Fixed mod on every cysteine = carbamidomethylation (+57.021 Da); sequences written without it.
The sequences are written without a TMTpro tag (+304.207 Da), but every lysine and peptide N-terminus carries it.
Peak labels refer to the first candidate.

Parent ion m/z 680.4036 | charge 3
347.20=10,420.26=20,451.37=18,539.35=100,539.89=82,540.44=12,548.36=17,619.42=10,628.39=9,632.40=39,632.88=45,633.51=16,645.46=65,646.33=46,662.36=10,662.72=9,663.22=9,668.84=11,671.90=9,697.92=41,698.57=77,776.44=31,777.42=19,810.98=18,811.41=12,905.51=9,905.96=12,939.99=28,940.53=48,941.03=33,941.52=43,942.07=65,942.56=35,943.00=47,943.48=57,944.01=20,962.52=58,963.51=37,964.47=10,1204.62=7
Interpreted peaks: 451.37 [y1], 645.46 [y3], 632.88 [y6²⁺], 810.98 [y10²⁺], 420.26 [b1], 776.44 [b5], 962.52 [b7], 697.92 [b8²⁺], 628.39 [y3-NH3], 548.36 [y2 or b3], 777.42 [b5 M+1], 963.51 [b7 M+1]
Peptide call: DAGLDADKPPK (prob. 99%)
Modified residues: only the fixed ones; Formula: C72[13C]21H154N16[15N]6O27; Mass error: +0.5 ppm; Share of listed intensity explained: 30%; Bond coverage: 5 of 10; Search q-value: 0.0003; Protein: Extracellular solute-binding protein, family 1 (KY5_7383, A0A291QL28); Species: Streptomyces formicae; Neutral mass: 2038.189 Da

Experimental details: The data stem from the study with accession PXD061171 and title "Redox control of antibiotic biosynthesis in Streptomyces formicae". The sample is from Streptomyces formicae. Sample details: material: whole-cell biomass; medium: SFM agar; time: 5 days growth. The proteins underwent trypsin digestion. The fragmentation method was CID, and the measurements were made on Orbitrap Eclipse. Expect fragment mass errors of up to 0.5 m/z.